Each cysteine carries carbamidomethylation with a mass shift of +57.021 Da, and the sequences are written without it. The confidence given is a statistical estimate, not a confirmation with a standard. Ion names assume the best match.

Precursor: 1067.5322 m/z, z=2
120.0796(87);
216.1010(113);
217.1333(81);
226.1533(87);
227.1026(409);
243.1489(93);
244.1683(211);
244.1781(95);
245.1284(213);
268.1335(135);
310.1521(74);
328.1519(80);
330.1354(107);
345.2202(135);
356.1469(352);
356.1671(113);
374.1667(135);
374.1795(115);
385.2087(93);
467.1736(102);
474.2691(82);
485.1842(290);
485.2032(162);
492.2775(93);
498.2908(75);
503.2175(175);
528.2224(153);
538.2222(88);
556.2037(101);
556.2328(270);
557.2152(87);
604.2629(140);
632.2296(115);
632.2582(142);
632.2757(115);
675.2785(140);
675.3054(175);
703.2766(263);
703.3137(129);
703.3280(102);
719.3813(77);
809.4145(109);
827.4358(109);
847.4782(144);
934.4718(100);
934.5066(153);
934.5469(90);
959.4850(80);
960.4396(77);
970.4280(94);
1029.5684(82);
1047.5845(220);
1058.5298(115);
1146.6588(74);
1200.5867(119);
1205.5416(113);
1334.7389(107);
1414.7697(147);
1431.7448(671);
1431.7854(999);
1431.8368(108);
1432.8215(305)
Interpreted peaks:
ion	m/z
imm F	120.08
a2	217.13
y2	244.17
b2	245.13
y3	345.22
int. PEE	356.15
b3-H2O	356.17
b3	374.17
int. PSTV	385.21
y4-H2O	474.27
b4-H2O	485.20
y4	492.28
b4	503.22
a5	604.26
b5	632.26
y7	847.48
y8	934.51
b9-H2O	970.43
y9-H2O	1029.57
y9	1047.58
p-H2O^2+	1058.53
y10	1146.66
b11	1200.59
y12	1334.74
y13-NH3	1414.77
y13	1431.79
Candidates, best first:
  FPEEEAPSTVLSQNLFTPK | near certain
Modified residues: none
Share of listed intensity explained: 45%
Bond coverage: 13 of 18
Precursor neutral mass: 2133.050 Da
Order taken from the database: F1-P2, S8-T9, Q13-L15, P18-K19

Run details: Sample species: Homo sapiens. Proteolytic enzyme: trypsin. The mass spectrometer used for acquisition was TripleTOF 5600.